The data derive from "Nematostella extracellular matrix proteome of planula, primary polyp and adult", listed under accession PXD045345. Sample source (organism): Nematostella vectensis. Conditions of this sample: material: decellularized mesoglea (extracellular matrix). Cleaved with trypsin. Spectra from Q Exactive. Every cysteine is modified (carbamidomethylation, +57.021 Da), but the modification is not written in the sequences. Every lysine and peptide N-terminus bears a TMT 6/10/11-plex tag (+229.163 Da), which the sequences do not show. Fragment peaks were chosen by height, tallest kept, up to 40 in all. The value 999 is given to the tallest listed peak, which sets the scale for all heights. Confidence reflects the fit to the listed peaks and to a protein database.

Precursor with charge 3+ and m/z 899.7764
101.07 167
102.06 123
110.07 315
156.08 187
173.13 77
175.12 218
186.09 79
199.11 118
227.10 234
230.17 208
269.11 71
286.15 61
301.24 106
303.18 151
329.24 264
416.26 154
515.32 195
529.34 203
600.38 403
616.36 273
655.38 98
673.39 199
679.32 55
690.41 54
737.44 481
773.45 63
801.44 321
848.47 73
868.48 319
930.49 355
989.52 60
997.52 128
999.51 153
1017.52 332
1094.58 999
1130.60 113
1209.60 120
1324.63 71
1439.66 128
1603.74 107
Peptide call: VWTGQESLQDDDPEMHALIQR
How sure: 0.99
Molecular formula: C113[13C]4H182N31[15N]O39S
Precursor error: +0.2 ppm
Matched intensity: 95%
Bonds covered: 20 of 20
Protein's organism: Nematostella vectensis
Peaks accounted for: {"immonium Q": 101.07, "immonium E": 102.06, "immonium H": 110.07, "y1": 175.12, "int GQ": 186.09, "int PE-28": 199.11, "int PE": 227.10, "tag ion": 230.17, "int MH": 269.11, "y2-17": 286.15, "a1": 301.24, "y2": 303.18, "b1": 329.24, "y3": 416.26, "b2": 515.32, "y4": 529.34, "y5": 600.38, "b3": 616.36, "b4-18": 655.38, "b4": 673.39, "int PEMHAL": 679.32, "y6": 737.44, "a5": 773.45, "b5": 801.44, "y7": 868.48, "b6": 930.49, "a7": 989.52, "y8": 997.52, "b7-18": 999.51, "b7": 1017.52, "y9": 1094.58, "b8": 1130.60, "y10": 1209.60, "y11": 1324.63, "y12": 1439.66, "b12": 1603.74}